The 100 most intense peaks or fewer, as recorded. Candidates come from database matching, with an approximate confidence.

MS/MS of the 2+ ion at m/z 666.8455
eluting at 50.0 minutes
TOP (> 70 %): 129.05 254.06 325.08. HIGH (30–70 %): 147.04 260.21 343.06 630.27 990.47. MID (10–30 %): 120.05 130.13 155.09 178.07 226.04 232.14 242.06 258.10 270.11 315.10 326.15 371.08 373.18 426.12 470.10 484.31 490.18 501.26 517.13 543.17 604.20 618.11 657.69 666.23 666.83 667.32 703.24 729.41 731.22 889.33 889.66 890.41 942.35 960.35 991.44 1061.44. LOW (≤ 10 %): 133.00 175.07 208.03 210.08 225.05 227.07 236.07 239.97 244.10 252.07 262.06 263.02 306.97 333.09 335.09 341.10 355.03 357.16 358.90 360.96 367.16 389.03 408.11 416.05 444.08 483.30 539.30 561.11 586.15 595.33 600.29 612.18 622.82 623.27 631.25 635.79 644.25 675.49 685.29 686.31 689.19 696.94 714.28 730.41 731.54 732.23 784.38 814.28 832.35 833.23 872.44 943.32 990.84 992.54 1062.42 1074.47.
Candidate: EEQGC[Carbamidomethyl]VIEKLK
Confidence: 0.95
PTMs: carbamidomethylation on C5 | Chemical formula: C56H97N15O20S | Monoisotopic mass: 1331.6755 Da | Error: +0.7 ppm
Explained peaks: 129.05 [y1-18], 147.04 [y1], 260.21 [y2], 416.05 [a4], 426.12 [b4-18], 444.08 [b4], 517.13 [y4], 586.15 [b5-18], 604.20 [b5], 630.27 [y5], 631.25 [y5 isotope], 657.69 [prec-18^2+], 685.29 [b6-18], 703.24 [b6], 729.41 [y6], 730.41 [y6 isotope], 872.44 [y7-17], 889.33 [y7], 1074.47 [y9]

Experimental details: The peptides result from digestion with trypsin. Frag. method: HCD. The fragment scans are low resolution (about ±0.5 m/z).